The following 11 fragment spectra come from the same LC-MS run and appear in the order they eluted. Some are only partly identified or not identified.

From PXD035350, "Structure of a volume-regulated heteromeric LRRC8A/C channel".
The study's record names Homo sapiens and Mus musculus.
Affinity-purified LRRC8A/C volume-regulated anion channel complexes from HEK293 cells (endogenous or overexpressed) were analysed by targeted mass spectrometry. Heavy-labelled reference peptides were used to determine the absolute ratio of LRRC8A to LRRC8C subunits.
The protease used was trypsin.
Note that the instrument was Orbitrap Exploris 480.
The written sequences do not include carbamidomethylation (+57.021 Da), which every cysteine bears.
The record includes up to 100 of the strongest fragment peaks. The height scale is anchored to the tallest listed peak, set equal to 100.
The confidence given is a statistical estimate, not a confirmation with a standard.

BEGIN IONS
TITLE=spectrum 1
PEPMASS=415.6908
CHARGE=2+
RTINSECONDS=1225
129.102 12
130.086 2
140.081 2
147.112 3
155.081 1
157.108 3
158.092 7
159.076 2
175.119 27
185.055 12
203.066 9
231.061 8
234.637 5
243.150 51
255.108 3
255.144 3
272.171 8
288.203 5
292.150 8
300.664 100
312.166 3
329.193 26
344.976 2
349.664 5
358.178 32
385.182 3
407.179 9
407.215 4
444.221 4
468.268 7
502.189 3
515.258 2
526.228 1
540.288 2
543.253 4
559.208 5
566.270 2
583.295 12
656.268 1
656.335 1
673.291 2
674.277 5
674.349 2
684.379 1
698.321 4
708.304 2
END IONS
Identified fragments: 175.119 [y1 +R]; 272.171 [y2 +P]; 329.193 [y3 +G]; 502.189 [b5]; 559.208 [b6 +G]; 656.268 [b7 +P]; 157.108 [y1-H2O]; 158.092 [y1-NH3]; 255.144 [y2-NH3]; 312.166 [y3-NH3]; 185.055 [b2-NH3]; 407.179 [precursor-NH3++]
Likeliest peptide: SNGENGPR [likely]

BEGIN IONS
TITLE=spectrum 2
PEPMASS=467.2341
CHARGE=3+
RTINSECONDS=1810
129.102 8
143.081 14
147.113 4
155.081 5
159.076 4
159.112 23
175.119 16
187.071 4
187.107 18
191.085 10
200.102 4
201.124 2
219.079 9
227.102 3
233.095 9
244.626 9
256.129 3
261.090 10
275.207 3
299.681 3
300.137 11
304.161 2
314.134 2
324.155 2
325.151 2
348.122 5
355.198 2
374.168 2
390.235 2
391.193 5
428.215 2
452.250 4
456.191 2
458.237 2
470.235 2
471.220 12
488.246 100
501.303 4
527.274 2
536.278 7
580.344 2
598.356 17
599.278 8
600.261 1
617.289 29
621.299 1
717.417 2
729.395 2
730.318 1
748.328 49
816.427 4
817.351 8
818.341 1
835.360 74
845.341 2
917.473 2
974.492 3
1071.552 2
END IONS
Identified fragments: 147.113 [y1 +K]; 275.207 [y2 +K]; 501.303 [y4 +PE]; 598.356 [y5 +P]; 299.681 [y5++]; 729.395 [y6 +M]; 816.427 [y7 +S]; 917.473 [y8 +T]; 974.492 [y9 +G]; 1071.552 [y10 +P]; 536.278 [y10++]; 143.081 [b2 +AA]; 200.102 [b3 +G]; 129.102 [y1-H2O]; 580.344 [y5-H2O]; 527.274 [y10-H2O++]
Likeliest peptide: AAGEPGTSMPPEKK [very likely]
PTMs: none; Monoisotopic mass: 1398.6813 Da
Looks chimeric with: VSMEPSER/2 at m/z 467.72, with 175.119 [y1]; 187.107 [b2]; 304.161 [y2]; 391.193 [y3]; 488.246 [y4]; 617.289 [y5]; 748.328 [y6]; 835.360 [y7]

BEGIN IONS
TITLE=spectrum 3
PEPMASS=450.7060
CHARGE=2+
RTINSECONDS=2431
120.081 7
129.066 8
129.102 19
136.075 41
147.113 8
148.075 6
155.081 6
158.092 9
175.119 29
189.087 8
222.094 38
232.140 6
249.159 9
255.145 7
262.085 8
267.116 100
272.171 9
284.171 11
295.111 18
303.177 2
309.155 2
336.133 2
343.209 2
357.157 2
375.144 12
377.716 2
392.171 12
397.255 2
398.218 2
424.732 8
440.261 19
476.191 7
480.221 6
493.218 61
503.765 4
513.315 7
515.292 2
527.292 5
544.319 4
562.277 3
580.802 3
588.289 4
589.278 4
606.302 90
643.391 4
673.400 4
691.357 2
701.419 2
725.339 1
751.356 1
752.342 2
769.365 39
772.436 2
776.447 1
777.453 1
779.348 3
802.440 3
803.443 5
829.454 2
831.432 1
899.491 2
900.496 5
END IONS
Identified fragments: 175.119 [y1 +R]; 232.140 [y2 +G]; 392.171 [y3 +C]; 493.218 [y4 +T]; 606.302 [y5 +I]; 769.365 [y6 +Y]; 295.111 [b2 +MY]; 158.092 [y1-NH3]; 375.144 [y3-NH3]; 476.191 [y4-NH3]; 588.289 [y5-H2O]; 589.278 [y5-NH3]; 751.356 [y6-H2O]; 752.342 [y6-NH3]; 267.116 [a2]; 262.085 [internal TC]; 136.075 [imm Y]
Likeliest peptide: MYITCGR [near certain]
PTMs: only the fixed ones; Monoisotopic mass: 899.3993 Da

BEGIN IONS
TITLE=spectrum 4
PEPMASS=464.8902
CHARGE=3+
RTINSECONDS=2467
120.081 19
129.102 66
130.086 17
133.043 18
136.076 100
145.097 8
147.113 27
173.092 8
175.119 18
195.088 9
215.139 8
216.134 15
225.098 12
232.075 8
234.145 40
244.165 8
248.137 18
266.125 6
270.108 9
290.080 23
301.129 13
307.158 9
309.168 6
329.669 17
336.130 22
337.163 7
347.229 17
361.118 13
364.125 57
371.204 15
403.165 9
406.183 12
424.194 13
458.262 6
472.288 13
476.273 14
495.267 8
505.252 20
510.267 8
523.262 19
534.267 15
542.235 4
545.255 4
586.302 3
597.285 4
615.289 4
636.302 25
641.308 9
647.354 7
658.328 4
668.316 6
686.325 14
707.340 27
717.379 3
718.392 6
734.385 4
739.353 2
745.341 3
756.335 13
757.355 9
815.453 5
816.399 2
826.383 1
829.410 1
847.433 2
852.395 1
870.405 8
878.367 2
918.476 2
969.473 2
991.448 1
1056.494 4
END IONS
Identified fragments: 147.113 [y1 +K]; 234.145 [y2 +S]; 347.229 [y3 +L]; 476.273 [y4 +E]; 636.302 [y5 +C]; 707.340 [y6 +A]; 870.405 [y7 +Y]; 969.473 [y8 +V]; 1056.494 [y9 +S]; 597.285 [y10++ +H]; 337.163 [b4]; 424.194 [b5 +S]; 523.262 [b6 +V]; 686.325 [b7 +Y]; 757.355 [b8 +A]; 129.102 [y1-H2O]; 130.086 [y1-NH3]; 216.134 [y2-H2O]; 458.262 [y4-H2O]; 852.395 [y7-H2O]; 406.183 [b5-H2O]; 505.252 [b6-H2O]; 668.316 [b7-H2O]; 739.353 [b8-H2O]; 309.168 [a4]; 495.267 [a6]; 658.328 [a7]; 225.098 [internal HS]; 232.075 [internal AC]; 266.125 [internal GAH]; 290.080 [internal CE]; 361.118 [internal ACE]; 403.165 [internal CEL]; 133.043 [imm C(cam)]; 136.076 [imm Y]
Likeliest peptide: AGAHSVYACELSK [near certain]
PTMs: only the fixed ones; Monoisotopic mass: 1391.6503 Da; Species: Homo sapiens

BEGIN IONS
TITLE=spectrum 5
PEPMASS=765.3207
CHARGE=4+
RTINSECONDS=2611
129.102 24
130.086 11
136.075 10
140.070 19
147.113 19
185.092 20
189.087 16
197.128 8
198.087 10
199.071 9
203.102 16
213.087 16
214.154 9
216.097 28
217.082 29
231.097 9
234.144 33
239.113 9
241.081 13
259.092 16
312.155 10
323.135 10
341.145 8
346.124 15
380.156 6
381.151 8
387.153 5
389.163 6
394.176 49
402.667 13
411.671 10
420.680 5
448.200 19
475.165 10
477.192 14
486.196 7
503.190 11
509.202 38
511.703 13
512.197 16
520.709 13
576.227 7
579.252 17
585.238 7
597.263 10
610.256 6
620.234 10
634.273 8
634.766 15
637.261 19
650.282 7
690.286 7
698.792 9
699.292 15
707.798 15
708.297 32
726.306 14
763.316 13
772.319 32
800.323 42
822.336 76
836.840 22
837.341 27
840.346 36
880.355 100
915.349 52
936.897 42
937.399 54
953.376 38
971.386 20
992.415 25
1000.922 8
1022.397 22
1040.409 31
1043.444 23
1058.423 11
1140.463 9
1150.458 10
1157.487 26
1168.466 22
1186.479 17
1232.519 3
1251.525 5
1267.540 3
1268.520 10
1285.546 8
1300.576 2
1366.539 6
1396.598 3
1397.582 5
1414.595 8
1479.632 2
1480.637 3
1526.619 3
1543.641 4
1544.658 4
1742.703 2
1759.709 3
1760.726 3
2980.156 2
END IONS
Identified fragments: 147.113 [y1 +K]; 234.144 [y2 +S]; 394.176 [y3 +C]; 509.202 [y4 +D]; 637.261 [y5 +Q]; 800.323 [y6 +Y]; 915.349 [y7 +D]; 1043.444 [y8 +K]; 1157.487 [y9 +N]; 579.252 [y9++]; 1285.546 [y10 +Q]; 1414.595 [y11 +E]; 707.798 [y11++]; 1543.641 [y12 +E]; 772.319 [y12++]; 836.840 [y13++ +E]; 1759.709 [y14 +S]; 880.355 [y14++]; 936.897 [y15++ +L]; 1000.922 [y16++ +Q]; 231.097 [b2 +ET]; 597.263 [b5 +QTH]; 726.306 [b6 +E]; 840.346 [b7 +N]; 420.680 [b7++]; 971.386 [b8 +M]; 486.196 [b8++]; 1058.423 [b9 +S]; 1186.479 [b10 +Q]; 650.282 [b11++ +L]; 129.102 [y1-H2O]; 130.086 [y1-NH3]; 620.234 [y5-NH3]; 1140.463 [y9-NH3]; 1267.540 [y10-H2O]; 1268.520 [y10-NH3]; 634.273 [y10-H2O++]; 634.766 [y10-NH3++]; 698.792 [y11-H2O++]; 763.316 [y12-H2O++]; 992.415 [y16-NH3++]; 213.087 [b2-H2O]; 341.145 [b3-H2O]; 708.297 [b6-H2O]; 822.336 [b7-H2O]; 411.671 [b7-H2O++]; 953.376 [b8-H2O]; 477.192 [b8-H2O++]; 1040.409 [b9-H2O]; 520.709 [b9-H2O++]; 1168.466 [b10-H2O]; 203.102 [a2]; 189.087 [internal SE-CO]; 198.087 [internal SQ-H2O]; 199.071 [internal SE-H2O]; 216.097 [internal SQ]; 217.082 [internal SE]; 239.113 [internal TH]; 241.081 [internal EE-H2O]; 259.092 [internal EE]; 346.124 [internal SEE]; 381.151 [internal HEN]; 387.153 [internal EEQ]; 475.165 [internal SEEE]; 136.075 [imm Y]; 699.292 [y11-H2O++ isotope]; 837.341 [y13++ isotope]; 937.399 [y15++ isotope]; 1544.658 [y12 isotope]; 1760.726 [y14 isotope]
Likeliest peptide: ETQTHENMSQLSEEEQNKDYQDCSK [near certain]
PTMs: only the fixed ones; Monoisotopic mass: 3057.2564 Da; Species: Homo sapiens

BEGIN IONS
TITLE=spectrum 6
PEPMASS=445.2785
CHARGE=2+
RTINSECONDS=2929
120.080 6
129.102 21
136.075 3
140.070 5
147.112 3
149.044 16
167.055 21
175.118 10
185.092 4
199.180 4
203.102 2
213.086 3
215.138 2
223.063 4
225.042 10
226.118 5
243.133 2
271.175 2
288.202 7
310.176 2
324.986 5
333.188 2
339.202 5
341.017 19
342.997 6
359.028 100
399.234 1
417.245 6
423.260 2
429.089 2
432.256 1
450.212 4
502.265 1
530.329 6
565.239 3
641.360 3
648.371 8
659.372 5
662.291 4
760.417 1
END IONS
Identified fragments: 147.112 [y1 +K]; 310.176 [y2 +Y]; 423.260 [y3 +L]; 648.371 [y5 +PQ]; 129.102 [y1-H2O]; 136.075 [imm Y]
Likeliest peptide: KIPQLYK [very likely]
PTMs: none; Monoisotopic mass: 888.5433 Da

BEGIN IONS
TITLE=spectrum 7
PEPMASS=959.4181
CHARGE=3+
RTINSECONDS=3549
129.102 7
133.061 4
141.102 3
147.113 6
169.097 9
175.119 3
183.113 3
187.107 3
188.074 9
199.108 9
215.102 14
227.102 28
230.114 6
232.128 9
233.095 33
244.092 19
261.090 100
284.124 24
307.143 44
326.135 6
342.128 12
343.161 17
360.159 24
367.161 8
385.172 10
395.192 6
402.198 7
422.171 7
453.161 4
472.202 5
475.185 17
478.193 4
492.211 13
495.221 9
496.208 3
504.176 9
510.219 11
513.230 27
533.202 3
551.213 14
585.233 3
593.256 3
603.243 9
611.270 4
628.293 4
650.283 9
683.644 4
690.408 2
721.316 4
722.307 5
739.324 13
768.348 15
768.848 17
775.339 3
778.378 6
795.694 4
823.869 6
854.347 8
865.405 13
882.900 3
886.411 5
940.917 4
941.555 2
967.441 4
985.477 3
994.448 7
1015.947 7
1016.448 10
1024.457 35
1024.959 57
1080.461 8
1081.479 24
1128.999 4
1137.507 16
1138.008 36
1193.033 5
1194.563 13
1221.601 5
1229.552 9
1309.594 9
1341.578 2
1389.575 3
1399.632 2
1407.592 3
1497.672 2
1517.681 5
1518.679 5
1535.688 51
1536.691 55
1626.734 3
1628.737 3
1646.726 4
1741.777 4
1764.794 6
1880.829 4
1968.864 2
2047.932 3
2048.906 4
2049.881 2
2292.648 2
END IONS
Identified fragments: 147.113 [y1 +K]; 307.143 [y2 +C]; 422.171 [y3 +D]; 551.213 [y4 +E]; 650.283 [y5 +V]; 778.378 [y6 +K]; 865.405 [y7 +S]; 994.448 [y8 +E]; 1081.479 [y9 +S]; 1194.563 [y10 +I]; 1309.594 [y11 +D]; 1535.688 [y13 +PE]; 768.348 [y13++]; 1764.794 [y15 +TQ]; 882.900 [y15++]; 1024.457 [y18++ +PAD]; 1137.507 [y20++ +PE]; 261.090 [b2 +ME]; 360.159 [b3 +V]; 475.185 [b4 +D]; 603.243 [b5 +Q]; 129.102 [y1-H2O]; 533.202 [y4-H2O]; 1517.681 [y13-H2O]; 1646.726 [y14-NH3]; 823.869 [y14-NH3++]; 1015.947 [y18-NH3++]; 1080.461 [y19-NH3++]; 1128.999 [y20-NH3++]; 1193.033 [y21-NH3++]; 585.233 [b5-H2O]; 233.095 [a2]; 141.102 [internal PA-CO]; 169.097 [internal PA]; 187.107 [internal VD-CO]; 199.108 [internal PE-CO]; 215.102 [internal VD]; 227.102 [internal PE]; 230.114 [internal TQ]; 244.092 [internal DQ]; 284.124 [internal PAD]; 342.128 [internal PED]; 343.161 [internal VDQ]; 385.172 [internal PADT]; 395.192 [internal PEPA]; 472.202 [internal EVDQ]; 504.176 [internal VEDC]; 510.219 [internal PEPAD]; 513.230 [internal PADTQ]; 611.270 [internal PEPADT]; 768.848 [y13++ isotope]; 1016.448 [y18-NH3++ isotope]; 1024.959 [y18++ isotope]; 1138.008 [y20++ isotope]; 1518.679 [y13-H2O isotope]; 1536.691 [y13 isotope]
Likeliest peptide: MEVDQPEPADTQPEDISESKVEDCK [near certain]
PTMs: only the fixed ones; Monoisotopic mass: 2875.2375 Da; Species: Homo sapiens

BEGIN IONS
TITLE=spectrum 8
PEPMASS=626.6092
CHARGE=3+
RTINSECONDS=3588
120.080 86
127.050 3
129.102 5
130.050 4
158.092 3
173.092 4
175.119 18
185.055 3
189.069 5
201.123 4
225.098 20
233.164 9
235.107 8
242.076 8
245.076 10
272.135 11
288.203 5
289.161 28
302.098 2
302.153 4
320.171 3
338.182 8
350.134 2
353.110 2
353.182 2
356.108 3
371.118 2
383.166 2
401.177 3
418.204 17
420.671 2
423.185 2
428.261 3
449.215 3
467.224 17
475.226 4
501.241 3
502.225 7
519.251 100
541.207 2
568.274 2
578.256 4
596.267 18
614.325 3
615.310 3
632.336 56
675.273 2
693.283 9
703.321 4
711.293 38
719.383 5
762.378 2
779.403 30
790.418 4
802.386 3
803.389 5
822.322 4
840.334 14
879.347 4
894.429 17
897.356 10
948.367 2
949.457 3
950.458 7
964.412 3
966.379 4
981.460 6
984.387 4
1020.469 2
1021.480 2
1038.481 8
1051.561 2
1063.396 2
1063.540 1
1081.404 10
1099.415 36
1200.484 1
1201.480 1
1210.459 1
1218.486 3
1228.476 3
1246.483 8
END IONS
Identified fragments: 175.119 [y1 +R]; 289.161 [y2 +N]; 418.204 [y3 +E]; 519.251 [y4 +T]; 632.336 [y5 +I]; 779.403 [y6 +F]; 894.429 [y7 +D]; 981.460 [y8 +S]; 1038.481 [y9 +G]; 225.098 [b2 +HS]; 338.182 [b3 +L]; 467.224 [b4 +E]; 596.267 [b5 +E]; 711.293 [b6 +D]; 840.334 [b7 +E]; 420.671 [b7++]; 897.356 [b8 +G]; 984.387 [b9 +S]; 1099.415 [b10 +D]; 1246.483 [b11 +F]; 158.092 [y1-NH3]; 272.135 [y2-NH3]; 401.177 [y3-NH3]; 501.241 [y4-H2O]; 502.225 [y4-NH3]; 614.325 [y5-H2O]; 615.310 [y5-NH3]; 762.378 [y6-NH3]; 1020.469 [y9-H2O]; 320.171 [b3-H2O]; 449.215 [b4-H2O]; 578.256 [b5-H2O]; 693.283 [b6-H2O]; 822.322 [b7-H2O]; 879.347 [b8-H2O]; 966.379 [b9-H2O]; 1081.404 [b10-H2O]; 541.207 [b10-H2O++]; 1228.476 [b11-H2O]; 568.274 [a5]; 1218.486 [a11]; 201.123 [internal SL]; 245.076 [internal ED]; 302.098 [internal DEG]; 350.134 [internal SDF]; 120.080 [imm F]; 1021.480 [y9-H2O isotope]
Likeliest peptide: HSLEEDEGSDFITENR [near certain]
PTMs: none; Monoisotopic mass: 1876.8075 Da; Species: Homo sapiens
Looks chimeric with: GMIFVCSATHK/2 at m/z 625.80, with 189.069 [b2]; 302.153 [b3]; 703.321 [y6]; 802.386 [y7]; 949.457 [y8]

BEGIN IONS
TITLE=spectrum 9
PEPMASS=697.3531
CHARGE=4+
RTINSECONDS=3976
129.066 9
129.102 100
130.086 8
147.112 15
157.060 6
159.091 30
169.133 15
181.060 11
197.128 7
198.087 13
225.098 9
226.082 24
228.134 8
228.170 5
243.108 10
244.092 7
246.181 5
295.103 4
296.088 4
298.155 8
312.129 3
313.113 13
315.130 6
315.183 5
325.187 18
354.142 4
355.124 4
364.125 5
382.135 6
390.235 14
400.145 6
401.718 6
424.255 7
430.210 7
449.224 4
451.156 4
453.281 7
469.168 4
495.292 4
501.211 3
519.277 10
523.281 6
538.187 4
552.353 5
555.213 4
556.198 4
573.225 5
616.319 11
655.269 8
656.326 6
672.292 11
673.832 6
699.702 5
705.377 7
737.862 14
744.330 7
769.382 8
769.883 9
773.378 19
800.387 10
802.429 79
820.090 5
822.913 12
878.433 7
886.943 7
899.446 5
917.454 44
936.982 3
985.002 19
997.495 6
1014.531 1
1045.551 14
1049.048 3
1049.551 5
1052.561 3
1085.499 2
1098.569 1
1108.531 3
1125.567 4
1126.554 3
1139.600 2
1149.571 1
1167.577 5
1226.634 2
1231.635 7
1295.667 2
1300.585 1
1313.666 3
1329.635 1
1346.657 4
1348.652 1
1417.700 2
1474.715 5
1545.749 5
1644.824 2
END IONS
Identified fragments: 147.112 [y1 +K]; 246.181 [y2 +V]; 390.235 [y4 +GS]; 519.277 [y5 +E]; 705.377 [y7 +SV]; 802.429 [y8 +P]; 401.718 [y8++]; 917.454 [y9 +D]; 1045.551 [y10 +K]; 523.281 [y10++]; 1231.635 [y11 +W]; 616.319 [y11++]; 1346.657 [y12 +D]; 673.832 [y12++]; 1417.700 [y13 +A]; 1474.715 [y14 +G]; 737.862 [y14++]; 1545.749 [y15 +A]; 773.378 [y15++]; 1644.824 [y16 +V]; 822.913 [y16++]; 886.943 [y17++ +Q]; 985.002 [y19++ +PV]; 1049.048 [y20++ +K]; 699.702 [y20+++]; 243.108 [b2 +QN]; 129.102 [y1-H2O]; 130.086 [y1-NH3]; 228.170 [y2-H2O]; 899.446 [y9-H2O]; 1329.635 [y12-NH3]; 878.433 [y17-NH3++]; 225.098 [b2-H2O]; 226.082 [b2-NH3]; 312.129 [b3-H2O]; 313.113 [b3-NH3]; 400.145 [b4-NH3]; 573.225 [b6-H2O]; 672.292 [b7-H2O]; 800.387 [b8-H2O]; 449.224 [b9-H2O++]; 997.495 [b10-NH3]; 1295.667 [b13-NH3]; 769.382 [b16-H2O++]; 129.066 [internal AG]; 169.133 [internal PV-CO]; 197.128 [internal PV]; 228.134 [internal VQ]; 244.092 [internal GAD]; 315.130 [internal AGAD]; 315.183 [internal WK]; 325.187 [internal PVQ]; 424.255 [internal PVQV]; 430.210 [internal DWK]; 453.281 [internal KPVQ]; 495.292 [internal PVQVA]; 159.091 [imm W]; 769.883 [b16-H2O++ isotope]; 1049.551 [y20++ isotope]
Likeliest peptide: QNSSSSVKPVQVAGADWKDPSVEGSVK [near certain]
PTMs: none; Monoisotopic mass: 2785.3883 Da; Species: Homo sapiens

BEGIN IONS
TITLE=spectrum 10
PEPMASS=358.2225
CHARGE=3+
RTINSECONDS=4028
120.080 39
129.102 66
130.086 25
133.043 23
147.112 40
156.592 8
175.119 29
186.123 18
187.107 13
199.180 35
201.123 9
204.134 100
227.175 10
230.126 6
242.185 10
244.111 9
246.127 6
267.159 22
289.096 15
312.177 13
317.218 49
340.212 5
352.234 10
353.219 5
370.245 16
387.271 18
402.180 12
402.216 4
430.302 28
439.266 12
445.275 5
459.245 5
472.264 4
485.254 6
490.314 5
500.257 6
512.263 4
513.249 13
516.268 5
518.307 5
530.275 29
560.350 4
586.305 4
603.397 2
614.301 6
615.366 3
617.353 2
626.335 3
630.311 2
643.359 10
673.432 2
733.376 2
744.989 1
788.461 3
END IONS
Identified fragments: 147.112 [y1 +K]; 204.134 [y2 +G]; 317.218 [y3 +L]; 430.302 [y4 +L]; 242.185 [b2 +KL]; 370.245 [b3 +Q]; 530.275 [b4 +C]; 643.359 [b5 +L]; 129.102 [y1-H2O]; 130.086 [y1-NH3]; 186.123 [y2-H2O]; 187.107 [y2-NH3]; 352.234 [b3-H2O]; 353.219 [b3-NH3]; 512.263 [b4-H2O]; 513.249 [b4-NH3]; 626.335 [b5-NH3]; 615.366 [a5]; 199.180 [internal LL-CO]; 227.175 [internal LL]; 289.096 [internal QC]; 402.180 [internal LQC]; 133.043 [imm C(cam)]
Likeliest peptide: KLQCLLLGK [near certain]
PTMs: only the fixed ones; Monoisotopic mass: 1071.6474 Da; Species: Homo sapiens

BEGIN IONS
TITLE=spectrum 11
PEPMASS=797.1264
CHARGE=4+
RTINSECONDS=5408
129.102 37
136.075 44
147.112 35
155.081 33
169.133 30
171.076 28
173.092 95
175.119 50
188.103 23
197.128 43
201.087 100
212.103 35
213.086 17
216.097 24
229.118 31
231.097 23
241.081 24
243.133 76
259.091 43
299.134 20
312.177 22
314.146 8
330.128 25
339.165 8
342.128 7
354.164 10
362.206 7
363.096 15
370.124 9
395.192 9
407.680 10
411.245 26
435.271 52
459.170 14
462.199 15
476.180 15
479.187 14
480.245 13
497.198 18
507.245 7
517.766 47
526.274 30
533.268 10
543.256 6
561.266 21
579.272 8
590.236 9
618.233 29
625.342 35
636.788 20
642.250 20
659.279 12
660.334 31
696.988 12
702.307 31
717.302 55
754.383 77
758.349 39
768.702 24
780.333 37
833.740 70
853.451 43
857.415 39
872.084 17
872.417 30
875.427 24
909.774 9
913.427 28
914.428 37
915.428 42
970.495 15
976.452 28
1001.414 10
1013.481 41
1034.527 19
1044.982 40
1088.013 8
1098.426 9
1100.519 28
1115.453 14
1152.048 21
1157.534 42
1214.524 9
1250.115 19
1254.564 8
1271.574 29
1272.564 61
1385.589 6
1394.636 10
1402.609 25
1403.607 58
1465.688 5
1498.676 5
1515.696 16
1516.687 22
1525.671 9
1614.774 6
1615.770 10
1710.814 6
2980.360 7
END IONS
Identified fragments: 147.112 [y1 +K]; 480.245 [y4 +GFE]; 1034.527 [y9]; 517.766 [y9++]; 1394.636 [y12 +NMD]; 1525.671 [y13 +M]; 976.452 [y17++]; 1044.982 [y18++ +H]; 696.988 [y18+++]; 1152.048 [y20++ +TL]; 1250.115 [y22++ +PV]; 833.740 [y22+++]; 872.084 [y23+++ +D]; 909.774 [y24+++ +L]; 201.087 [b2 +AE]; 330.128 [b3 +E]; 459.170 [b4 +E]; 129.102 [y1-H2O]; 395.192 [y7-H2O++]; 173.092 [a2]; 314.146 [internal NQA]; 872.417 [y23+++ isotope]
Likeliest peptide: AEEELDPVTLHNQALMNMDARPTEGFEK [very likely]
PTMs: none; Monoisotopic mass: 3184.4805 Da